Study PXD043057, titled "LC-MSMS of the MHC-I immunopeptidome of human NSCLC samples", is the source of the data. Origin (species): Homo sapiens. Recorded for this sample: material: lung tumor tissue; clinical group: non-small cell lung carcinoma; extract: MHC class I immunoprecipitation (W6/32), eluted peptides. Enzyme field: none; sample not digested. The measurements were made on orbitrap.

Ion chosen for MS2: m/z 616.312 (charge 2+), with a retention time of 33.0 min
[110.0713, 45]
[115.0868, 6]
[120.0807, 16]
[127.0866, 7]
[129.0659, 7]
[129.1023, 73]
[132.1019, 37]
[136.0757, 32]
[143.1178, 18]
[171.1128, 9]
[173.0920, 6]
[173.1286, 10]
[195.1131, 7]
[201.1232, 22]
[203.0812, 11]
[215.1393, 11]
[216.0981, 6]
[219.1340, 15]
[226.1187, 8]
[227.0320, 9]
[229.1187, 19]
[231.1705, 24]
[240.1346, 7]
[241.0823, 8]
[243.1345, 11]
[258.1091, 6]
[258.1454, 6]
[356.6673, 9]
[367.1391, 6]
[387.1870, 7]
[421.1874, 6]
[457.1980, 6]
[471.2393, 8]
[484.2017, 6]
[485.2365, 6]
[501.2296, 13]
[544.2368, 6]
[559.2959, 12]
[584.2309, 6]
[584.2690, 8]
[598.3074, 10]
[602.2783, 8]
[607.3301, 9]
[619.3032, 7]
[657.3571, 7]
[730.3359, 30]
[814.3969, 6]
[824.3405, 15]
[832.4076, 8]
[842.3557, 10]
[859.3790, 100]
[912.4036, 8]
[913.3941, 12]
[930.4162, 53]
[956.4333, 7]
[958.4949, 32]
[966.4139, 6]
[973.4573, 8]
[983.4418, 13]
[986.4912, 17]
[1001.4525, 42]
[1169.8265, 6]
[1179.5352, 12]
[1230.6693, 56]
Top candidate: KEENTQEAAVL (high, 99%)
Mods: none
Cleavages seen: 9 of 10
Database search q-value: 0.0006
Protein match: RNA-binding protein FXR1 (FXR1, P51114)
Precursor neutral mass: 1230.609 Da
Peak annotations:
132.1019 → y1
231.1705 → y2
240.1346 → b2-H2O
258.1454 → b2
356.6673 → b6-H2O++
387.1870 → b3
421.1874 → b7-H2O++
457.1980 → b8-NH3++
484.2017 → b4-NH3
501.2296 → b4
584.2690 → b5-H2O
602.2783 → b5
730.3359 → b6
842.3557 → b7-NH3
859.3790 → b7
912.4036 → b8-H2O
913.3941 → b8-NH3
930.4162 → b8
973.4573 → a9
983.4418 → b9-H2O
1001.4525 → b9